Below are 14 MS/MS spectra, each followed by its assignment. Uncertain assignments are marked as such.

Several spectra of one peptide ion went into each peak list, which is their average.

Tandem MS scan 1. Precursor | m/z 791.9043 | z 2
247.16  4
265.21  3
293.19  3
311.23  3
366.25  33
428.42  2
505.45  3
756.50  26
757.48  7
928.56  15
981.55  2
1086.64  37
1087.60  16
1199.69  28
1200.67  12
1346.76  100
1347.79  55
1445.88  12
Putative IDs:
1. HVFLSAGDFYLASR - 0.90
Bonds covered: 6 of 13
Interpreted peaks: {"y6": 756.50, "y8": 928.56, "y10": 1086.64, "y11": 1199.69, "y12": 1346.76, "y13": 1445.88, "y4-H2O": 428.42, "y9-H2O": 981.55, "b3-H2O": 366.25, "y6 isotope": 757.48, "y10 isotope": 1087.60, "y11 isotope": 1200.67, "y12 isotope": 1347.79}

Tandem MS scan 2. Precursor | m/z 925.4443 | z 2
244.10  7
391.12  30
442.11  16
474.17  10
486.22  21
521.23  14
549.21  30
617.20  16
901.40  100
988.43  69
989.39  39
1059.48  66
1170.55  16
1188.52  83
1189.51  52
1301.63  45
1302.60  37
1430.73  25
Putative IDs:
1. GTNFEIEASPDASVADVK - 0.90
Bonds covered: 6 of 17
Interpreted peaks: {"y9": 901.40, "y10": 988.43, "y11": 1059.48, "y12": 1188.52, "y13": 1301.63, "y14": 1430.73, "b5": 549.21, "y9-H2O++": 442.11, "y12-H2O": 1170.55, "a5": 521.23, "y10-H2O++ or y10-NH3++": 486.22, "y10 isotope": 989.39, "y12 isotope": 1189.51, "y13 isotope": 1302.60}

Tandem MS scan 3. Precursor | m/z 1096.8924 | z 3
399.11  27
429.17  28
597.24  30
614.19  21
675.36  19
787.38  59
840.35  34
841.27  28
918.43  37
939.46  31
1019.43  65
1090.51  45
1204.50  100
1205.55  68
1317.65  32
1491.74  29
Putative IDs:
1. GQGTGNVLIVTLVDAETESSINATMLEEGLAR - 0.90
Bonds covered: 10 of 31
Interpreted peaks: {"y7": 787.38, "y8": 918.43, "y9": 1019.43, "y10": 1090.51, "y11": 1204.50, "y12": 1317.65, "y14": 1491.74, "b7": 614.19, "b9": 840.35, "b10": 939.46, "y4-NH3": 399.11, "b7-NH3": 597.24, "b14-H2O++": 675.36, "y11 isotope": 1205.55}

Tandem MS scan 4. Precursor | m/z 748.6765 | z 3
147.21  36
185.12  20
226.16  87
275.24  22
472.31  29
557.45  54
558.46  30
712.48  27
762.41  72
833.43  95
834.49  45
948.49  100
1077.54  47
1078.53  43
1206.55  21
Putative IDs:
1. KEDVLPQLDEEDAEDDEVR - 0.90
Bonds covered: 6 of 18
Interpreted peaks: {"y6": 762.41, "y7": 833.43, "y8": 948.49, "y9": 1077.54, "y10": 1206.55, "b4": 472.31, "y7 isotope": 834.49}

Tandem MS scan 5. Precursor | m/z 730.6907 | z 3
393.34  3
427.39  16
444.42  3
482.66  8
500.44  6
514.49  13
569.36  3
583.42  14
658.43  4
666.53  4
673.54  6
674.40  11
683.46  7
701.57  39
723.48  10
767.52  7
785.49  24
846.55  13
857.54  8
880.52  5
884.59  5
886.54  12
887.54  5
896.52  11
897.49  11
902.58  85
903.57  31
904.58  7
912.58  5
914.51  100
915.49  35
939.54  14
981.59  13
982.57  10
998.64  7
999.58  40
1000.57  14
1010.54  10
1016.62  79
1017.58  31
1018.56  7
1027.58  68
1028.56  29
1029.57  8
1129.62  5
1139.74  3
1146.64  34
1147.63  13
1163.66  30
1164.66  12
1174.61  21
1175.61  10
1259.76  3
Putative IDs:
1. GLFHSDQELFNGGSQDALVR - 0.90
Bonds covered: 8 of 19
Interpreted peaks: {"y6": 701.57, "y9": 902.58, "y10": 1016.62, "y11": 1163.66, "y18+++": 674.40, "b7": 785.49, "b7++": 393.34, "b8": 914.51, "b9": 1027.58, "b9++": 514.49, "b10": 1174.61, "b12++": 673.54, "y6-H2O": 683.46, "y9-H2O": 884.59, "y10-H2O": 998.64, "y12-NH3": 1259.76, "b8-H2O": 896.52, "b8-NH3": 897.49, "a4": 427.39, "a8": 886.54, "y18++ or b9-NH3": 1010.54, "y9 isotope": 903.57, "b8 isotope": 915.49, "y10 isotope": 1017.58, "b9 isotope": 1028.56, "y11 isotope": 1164.66, "b10 isotope": 1175.61}

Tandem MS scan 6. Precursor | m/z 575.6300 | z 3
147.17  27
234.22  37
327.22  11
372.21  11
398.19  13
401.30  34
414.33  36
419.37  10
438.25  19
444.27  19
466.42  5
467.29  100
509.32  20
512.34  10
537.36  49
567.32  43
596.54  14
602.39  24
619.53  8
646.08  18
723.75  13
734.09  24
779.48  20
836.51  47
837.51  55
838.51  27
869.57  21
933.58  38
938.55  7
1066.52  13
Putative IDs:
1. FIVGDGDLAYHHPGVK - 0.60
Interpreted peaks: {"y1": 147.17, "y5": 537.36, "y7": 837.51, "y7++": 419.37, "y12-H2O++": 646.08, "y7 isotope": 838.51}

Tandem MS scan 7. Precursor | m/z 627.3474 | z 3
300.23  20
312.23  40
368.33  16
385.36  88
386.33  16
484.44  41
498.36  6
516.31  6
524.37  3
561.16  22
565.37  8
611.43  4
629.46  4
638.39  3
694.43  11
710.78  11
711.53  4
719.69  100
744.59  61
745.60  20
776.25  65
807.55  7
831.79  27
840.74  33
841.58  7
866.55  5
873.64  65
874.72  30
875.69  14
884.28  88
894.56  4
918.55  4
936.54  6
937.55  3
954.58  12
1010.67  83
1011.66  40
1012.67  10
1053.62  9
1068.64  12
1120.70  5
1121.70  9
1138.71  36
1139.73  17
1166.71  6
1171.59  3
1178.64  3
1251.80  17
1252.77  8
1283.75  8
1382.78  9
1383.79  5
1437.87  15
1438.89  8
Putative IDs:
1. ISEIGELQHEFIVPLR - 0.99
Bonds covered: 12 of 15
Interpreted peaks: {"y3": 385.36, "y4": 484.44, "y6": 744.59, "y7": 873.64, "y8": 1010.67, "y9": 1138.71, "y10": 1251.80, "y12": 1437.87, "y12++": 719.69, "y13++": 776.25, "y14++": 840.74, "y15++": 884.28, "b6": 629.46, "b11": 1283.75, "y3-NH3": 368.33, "y9-H2O": 1120.70, "y9-NH3": 1121.70, "y14-H2O++": 831.79, "b3-H2O": 312.23, "b6-H2O": 611.43, "y3 isotope": 386.33, "y6 isotope": 745.60, "y7 isotope": 874.72, "y8 isotope": 1011.66, "y9 isotope": 1139.73, "y10 isotope": 1252.77, "y12 isotope": 1438.89}

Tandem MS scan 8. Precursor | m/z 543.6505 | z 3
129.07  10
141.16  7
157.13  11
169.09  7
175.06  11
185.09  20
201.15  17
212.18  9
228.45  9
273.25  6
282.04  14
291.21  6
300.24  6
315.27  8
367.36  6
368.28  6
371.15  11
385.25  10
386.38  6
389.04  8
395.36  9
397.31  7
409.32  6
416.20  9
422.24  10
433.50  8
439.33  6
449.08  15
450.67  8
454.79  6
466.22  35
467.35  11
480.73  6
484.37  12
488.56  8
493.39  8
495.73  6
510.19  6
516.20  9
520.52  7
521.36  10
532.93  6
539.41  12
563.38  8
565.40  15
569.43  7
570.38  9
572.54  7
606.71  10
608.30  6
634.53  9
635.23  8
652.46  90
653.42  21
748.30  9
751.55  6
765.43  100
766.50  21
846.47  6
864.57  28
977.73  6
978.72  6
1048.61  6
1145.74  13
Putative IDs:
1. LAADLPALVLSVQYR - 0.99
Bonds covered: 8 of 14
Interpreted peaks: {"y1": 175.06, "y3": 466.22, "y4": 565.40, "y6": 765.43, "y9": 1048.61, "y10": 1145.74, "b2": 185.09, "b4": 371.15, "b5": 484.37, "b11++": 532.93, "b6-H2O": 563.38, "y1-H2O or a2": 157.13, "y5 or b7": 652.46, "y7 or b9": 864.57, "y3 isotope": 467.35, "y6 isotope": 766.50}

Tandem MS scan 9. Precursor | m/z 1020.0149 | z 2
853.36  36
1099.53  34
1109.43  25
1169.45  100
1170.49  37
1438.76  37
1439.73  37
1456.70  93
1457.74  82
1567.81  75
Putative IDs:
1. IDLIQESAAMNQHEAIQK - 0.60
Interpreted peaks: {"y7": 853.36, "y10": 1169.45, "y13": 1456.70, "y10 isotope": 1170.49, "y13 isotope": 1457.74}

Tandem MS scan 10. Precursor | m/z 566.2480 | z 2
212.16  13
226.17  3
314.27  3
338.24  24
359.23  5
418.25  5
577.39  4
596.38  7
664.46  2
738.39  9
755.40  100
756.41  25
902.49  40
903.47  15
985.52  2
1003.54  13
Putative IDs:
1. GATFC[+57.0215]QEYR - 0.99
Bonds covered: 4 of 8
Interpreted peaks: {"y2": 338.24, "y5": 755.40, "y6": 902.49, "y7": 1003.54, "y4-H2O": 577.39, "y5-NH3": 738.39, "y7-H2O": 985.52, "b3-H2O": 212.16, "b4-H2O": 359.23, "y5 isotope": 756.41, "y6 isotope": 903.47}

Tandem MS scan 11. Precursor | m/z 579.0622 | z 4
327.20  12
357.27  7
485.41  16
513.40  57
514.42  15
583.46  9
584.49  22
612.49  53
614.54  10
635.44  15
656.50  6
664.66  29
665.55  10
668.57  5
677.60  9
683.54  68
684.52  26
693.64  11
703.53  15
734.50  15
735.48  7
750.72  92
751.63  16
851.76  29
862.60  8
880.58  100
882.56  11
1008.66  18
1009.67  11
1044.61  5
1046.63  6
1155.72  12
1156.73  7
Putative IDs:
1. KVDGLVAMGDTAFKPSLEHAVK - 0.90
Bonds covered: 9 of 21
Interpreted peaks: {"y5": 583.46, "y8": 880.58, "y9": 1008.66, "y10": 1155.72, "y12++": 664.66, "y14++": 750.72, "y16++": 851.76, "b5": 513.40, "b6": 612.49, "b7": 683.54, "y8-H2O": 862.60, "a5": 485.41, "a6": 584.49, "b5 isotope": 514.42, "b7 isotope": 684.52, "y9 isotope": 1009.67, "y10 isotope": 1156.73}

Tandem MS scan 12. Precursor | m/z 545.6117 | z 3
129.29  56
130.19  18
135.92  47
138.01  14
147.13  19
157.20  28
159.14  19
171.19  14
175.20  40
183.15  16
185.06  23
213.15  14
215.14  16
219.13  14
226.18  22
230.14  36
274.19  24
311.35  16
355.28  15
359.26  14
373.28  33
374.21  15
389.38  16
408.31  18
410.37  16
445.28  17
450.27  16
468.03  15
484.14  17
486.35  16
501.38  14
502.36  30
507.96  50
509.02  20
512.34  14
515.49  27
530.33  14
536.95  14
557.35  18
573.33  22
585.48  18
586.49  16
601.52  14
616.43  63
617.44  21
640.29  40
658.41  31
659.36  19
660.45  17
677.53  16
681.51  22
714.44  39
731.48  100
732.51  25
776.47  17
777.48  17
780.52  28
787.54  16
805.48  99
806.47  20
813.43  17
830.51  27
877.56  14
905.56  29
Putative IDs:
1. KPEMATFVDNEVVR - 0.99
Bonds covered: 12 of 13
Interpreted peaks: {"y1": 175.20, "y2": 274.19, "y3": 373.28, "y4": 502.36, "y5": 616.43, "y6": 731.48, "y7": 830.51, "b2": 226.18, "b3": 355.28, "b4": 486.35, "b5": 557.35, "b6": 658.41, "b7": 805.48, "b12++": 681.51, "y1-H2O": 157.20, "y6-NH3": 714.44, "y5 isotope": 617.44, "y6 isotope": 732.51, "b7 isotope": 806.47}

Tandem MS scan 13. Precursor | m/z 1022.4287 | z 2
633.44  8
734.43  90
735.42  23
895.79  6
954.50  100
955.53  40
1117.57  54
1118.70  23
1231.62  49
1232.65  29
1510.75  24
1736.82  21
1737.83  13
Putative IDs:
1. FC[+57.0215]GGLDYNYGYGPSSGSSR - 0.90
Bonds covered: 5 of 18
Interpreted peaks: {"y8": 734.43, "y10": 954.50, "y11": 1117.57, "y12": 1231.62, "y17": 1736.82, "b6-NH3": 633.44, "y8 isotope": 735.42, "y10 isotope": 955.53, "y11 isotope": 1118.70, "y12 isotope": 1232.65, "y17 isotope": 1737.83}

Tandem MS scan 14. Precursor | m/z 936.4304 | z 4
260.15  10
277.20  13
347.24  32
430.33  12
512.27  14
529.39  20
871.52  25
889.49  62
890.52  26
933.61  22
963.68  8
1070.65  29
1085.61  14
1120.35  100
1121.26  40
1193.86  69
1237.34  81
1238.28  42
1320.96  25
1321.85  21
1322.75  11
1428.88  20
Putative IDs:
1. ISVC[+57.0215]SIDNPVNASFFESYESAHSMHDLTGSIAEK - 0.90
Bonds covered: 8 of 33
Interpreted peaks: {"y3": 347.24, "y9": 933.61, "y10": 1070.65, "y20++": 1120.35, "y21++": 1193.86, "y22++": 1237.34, "b8": 889.49, "b10": 1085.61, "b8-H2O": 871.52, "y5-H2O or b5-H2O": 529.39, "y24-H2O++ or y24-NH3++": 1320.96, "b8 isotope": 890.52}

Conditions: Sample source (organism): Zea mays. Fragmented by HCD. Fragment masses are of low resolution, good to about 0.5 m/z.